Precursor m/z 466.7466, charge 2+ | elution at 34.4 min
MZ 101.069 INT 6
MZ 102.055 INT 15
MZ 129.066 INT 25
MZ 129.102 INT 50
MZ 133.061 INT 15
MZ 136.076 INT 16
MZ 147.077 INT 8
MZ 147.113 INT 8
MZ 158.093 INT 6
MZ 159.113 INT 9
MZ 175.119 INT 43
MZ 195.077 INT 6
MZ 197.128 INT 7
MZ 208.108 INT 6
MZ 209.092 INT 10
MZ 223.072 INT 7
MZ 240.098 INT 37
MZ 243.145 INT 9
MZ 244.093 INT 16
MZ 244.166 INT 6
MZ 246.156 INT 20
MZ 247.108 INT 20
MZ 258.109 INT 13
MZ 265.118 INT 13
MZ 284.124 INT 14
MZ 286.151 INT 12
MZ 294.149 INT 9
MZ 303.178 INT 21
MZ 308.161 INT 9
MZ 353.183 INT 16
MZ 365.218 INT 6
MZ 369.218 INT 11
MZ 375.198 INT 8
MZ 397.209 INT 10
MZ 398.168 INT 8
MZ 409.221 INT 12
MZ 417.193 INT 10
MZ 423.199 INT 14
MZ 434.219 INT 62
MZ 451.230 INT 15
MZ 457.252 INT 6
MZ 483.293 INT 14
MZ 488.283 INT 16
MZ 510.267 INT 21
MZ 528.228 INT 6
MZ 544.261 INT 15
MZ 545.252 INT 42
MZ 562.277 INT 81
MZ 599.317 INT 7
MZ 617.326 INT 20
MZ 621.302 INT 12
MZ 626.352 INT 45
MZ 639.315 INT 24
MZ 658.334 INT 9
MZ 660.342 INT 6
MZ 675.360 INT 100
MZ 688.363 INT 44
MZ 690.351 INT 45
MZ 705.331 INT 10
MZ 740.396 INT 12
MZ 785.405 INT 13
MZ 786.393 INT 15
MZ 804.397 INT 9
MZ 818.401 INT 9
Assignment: KNPADIM[Oxidation]K
Match confidence: 90%
Mods: oxidation on M7
Elemental formula: C39H69N11O13S
Share of listed intensity explained: 17%
Cleavages seen: 4 of 7
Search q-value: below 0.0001
Measured neutral mass: 931.479 Da
Peak labels:
MZ 101.069 INT 6 = ?
MZ 102.055 INT 15 = ?
MZ 129.066 INT 25 = ?
MZ 129.102 INT 50 = y1-H2O
MZ 133.061 INT 15 = ?
MZ 136.076 INT 16 = ?
MZ 147.077 INT 8 = ?
MZ 147.113 INT 8 = y1
MZ 158.093 INT 6 = ?
MZ 159.113 INT 9 = ?
MZ 175.119 INT 43 = ?
MZ 195.077 INT 6 = ?
MZ 197.128 INT 7 = ?
MZ 208.108 INT 6 = ?
MZ 209.092 INT 10 = ?
MZ 223.072 INT 7 = ?
MZ 240.098 INT 37 = ?
MZ 243.145 INT 9 = b2
MZ 244.093 INT 16 = ?
MZ 244.166 INT 6 = ?
MZ 246.156 INT 20 = ?
MZ 247.108 INT 20 = ?
MZ 258.109 INT 13 = ?
MZ 265.118 INT 13 = ?
MZ 284.124 INT 14 = ?
MZ 286.151 INT 12 = ?
MZ 294.149 INT 9 = y2
MZ 303.178 INT 21 = ?
MZ 308.161 INT 9 = ?
MZ 353.183 INT 16 = ?
MZ 365.218 INT 6 = ?
MZ 369.218 INT 11 = ?
MZ 375.198 INT 8 = ?
MZ 397.209 INT 10 = ?
MZ 398.168 INT 8 = ?
MZ 409.221 INT 12 = ?
MZ 417.193 INT 10 = ?
MZ 423.199 INT 14 = ?
MZ 434.219 INT 62 = ?
MZ 451.230 INT 15 = ?
MZ 457.252 INT 6 = ?
MZ 483.293 INT 14 = ?
MZ 488.283 INT 16 = ?
MZ 510.267 INT 21 = ?
MZ 528.228 INT 6 = ?
MZ 544.261 INT 15 = ?
MZ 545.252 INT 42 = ?
MZ 562.277 INT 81 = ?
MZ 599.317 INT 7 = ?
MZ 617.326 INT 20 = ?
MZ 621.302 INT 12 = ?
MZ 626.352 INT 45 = y6-CH4SO
MZ 639.315 INT 24 = ?
MZ 658.334 INT 9 = ?
MZ 660.342 INT 6 = ?
MZ 675.360 INT 100 = ?
MZ 688.363 INT 44 = ?
MZ 690.351 INT 45 = y6
MZ 705.331 INT 10 = ?
MZ 740.396 INT 12 = y7-CH4SO
MZ 785.405 INT 13 = ?
MZ 786.393 INT 15 = b7
MZ 804.397 INT 9 = y7
MZ 818.401 INT 9 = ?

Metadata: Recorded for this sample: organism: Cuerna striata; material: spermatostyles (pooled from several males); extract: SDS-PAGE gel slice, in-gel tryptic digest; fraction: gel slice 2. The digestion used trypsin. Instrument | Orbitrap Fusion Lumos.